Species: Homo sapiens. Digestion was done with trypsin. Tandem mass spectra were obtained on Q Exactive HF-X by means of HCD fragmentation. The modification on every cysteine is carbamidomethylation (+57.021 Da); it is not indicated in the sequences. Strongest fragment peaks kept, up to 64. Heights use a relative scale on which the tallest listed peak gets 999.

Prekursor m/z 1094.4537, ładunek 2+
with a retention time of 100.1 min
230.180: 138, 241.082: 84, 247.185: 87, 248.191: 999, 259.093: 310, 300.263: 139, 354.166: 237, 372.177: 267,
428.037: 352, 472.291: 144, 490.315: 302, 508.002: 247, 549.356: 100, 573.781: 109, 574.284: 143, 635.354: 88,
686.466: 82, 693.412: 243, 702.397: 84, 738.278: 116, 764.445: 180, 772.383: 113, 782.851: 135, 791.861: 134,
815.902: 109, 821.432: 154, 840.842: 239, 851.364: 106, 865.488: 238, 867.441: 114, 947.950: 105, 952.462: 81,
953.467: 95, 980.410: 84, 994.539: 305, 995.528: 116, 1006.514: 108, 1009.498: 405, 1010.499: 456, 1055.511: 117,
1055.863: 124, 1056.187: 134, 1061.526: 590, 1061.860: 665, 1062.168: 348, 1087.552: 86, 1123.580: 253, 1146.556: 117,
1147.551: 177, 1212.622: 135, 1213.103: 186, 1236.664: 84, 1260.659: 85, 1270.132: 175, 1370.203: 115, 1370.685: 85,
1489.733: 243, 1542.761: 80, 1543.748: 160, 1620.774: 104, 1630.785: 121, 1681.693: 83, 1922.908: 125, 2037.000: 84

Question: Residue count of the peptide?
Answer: Residue count: 19.

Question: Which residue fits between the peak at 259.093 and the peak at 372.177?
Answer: Taking the difference yields 113.084, in agreement with leucine or isoleucine (L/I), residue mass 113.084.

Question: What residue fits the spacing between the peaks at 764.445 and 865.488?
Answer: Spacing 101.043 -> threonine (T), residue mass 101.048.

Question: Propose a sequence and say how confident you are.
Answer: EELMS[Phospho]S[Phospho]DLEETAGSTSIPK[Label:2H(4)], confident

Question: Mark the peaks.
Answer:
248.19	y(2)
259.09	b(2)
994.54	y(10)
372.18	b(3)
1123.58	y(11)
693.41	y(7)
865.49	y(9)
354.17	b(3)-H2O
764.45	y(8)
230.18	y(2)-H2O
549.36	y(5)
241.08	b(2)-H2O
1236.66	y(12)

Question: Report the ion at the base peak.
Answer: At m/z 248.191: y(2), corresponding to the last 2 residues (PK), charge 1+.

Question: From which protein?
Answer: Nucleolar protein 56 (NOP56, O00567), residues 515 to 533.